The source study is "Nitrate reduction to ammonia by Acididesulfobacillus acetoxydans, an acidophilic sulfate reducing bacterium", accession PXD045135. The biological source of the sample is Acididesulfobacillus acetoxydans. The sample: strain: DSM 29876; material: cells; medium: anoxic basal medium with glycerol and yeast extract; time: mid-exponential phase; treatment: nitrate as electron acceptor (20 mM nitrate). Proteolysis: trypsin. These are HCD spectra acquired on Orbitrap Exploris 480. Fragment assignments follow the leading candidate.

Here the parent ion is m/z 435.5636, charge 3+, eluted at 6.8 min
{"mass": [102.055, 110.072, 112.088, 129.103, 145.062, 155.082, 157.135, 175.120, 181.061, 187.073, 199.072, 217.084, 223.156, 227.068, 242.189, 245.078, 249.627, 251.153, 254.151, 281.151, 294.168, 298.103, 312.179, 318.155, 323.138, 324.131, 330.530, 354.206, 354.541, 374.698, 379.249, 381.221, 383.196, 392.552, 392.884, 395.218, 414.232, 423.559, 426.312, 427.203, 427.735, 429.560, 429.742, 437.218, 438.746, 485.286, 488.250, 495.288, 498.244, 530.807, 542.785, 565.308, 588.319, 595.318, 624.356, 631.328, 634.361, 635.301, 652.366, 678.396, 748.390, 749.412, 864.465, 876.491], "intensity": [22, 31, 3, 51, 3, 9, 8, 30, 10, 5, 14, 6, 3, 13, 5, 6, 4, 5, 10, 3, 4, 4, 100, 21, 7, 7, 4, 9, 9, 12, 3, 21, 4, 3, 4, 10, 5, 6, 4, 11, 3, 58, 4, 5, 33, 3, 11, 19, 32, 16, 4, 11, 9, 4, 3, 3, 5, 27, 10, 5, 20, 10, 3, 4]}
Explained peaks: y(2) 312.179; precursor-H2O+++ 429.560; y(7)++ 438.746; y(4) 498.244; Imm-H 110.072; y(1) 175.120; y(5) 635.301; a(1) 102.055; y(5)++ 318.155; y(6) 748.390; y(8)++ 495.288; y(9)++ 530.807; b(2)-H2O 227.068; y(6)++ 374.698; y(3) 427.203; b(9)-H2O++ 488.250; b(7)-H2O++ 395.218; b(6)-H2O 652.366; y(10)++ 588.319; y(9)+++ isotope 354.541; y(9)+++ 354.206; int. HAD 324.131; b(2) 245.078; a(2) 217.084; int. LK 242.189; int. DA 187.073; int. LH 251.153; int. LHAD 437.218; y(7) 876.491; y(7)-H2O++ 429.742; b(3)-H2O 298.103; int. ALKL 426.312; y(2)-H2O 294.168; y(10)+++ isotope 392.884; y(4)++ 249.627; y(8)+++ 330.530; int. KLH 379.249; Imm-R-NH3 112.088; y(10)+++ 392.552; int. LH-CO 223.156
Best match: EDALKLHADHR
Confidence: 99%
Elemental formula: C55H89N19O18
Explained intensity: 74%
Taxon: Acididesulfobacillus acetoxydans
Precursor neutral mass: 1303.669 Da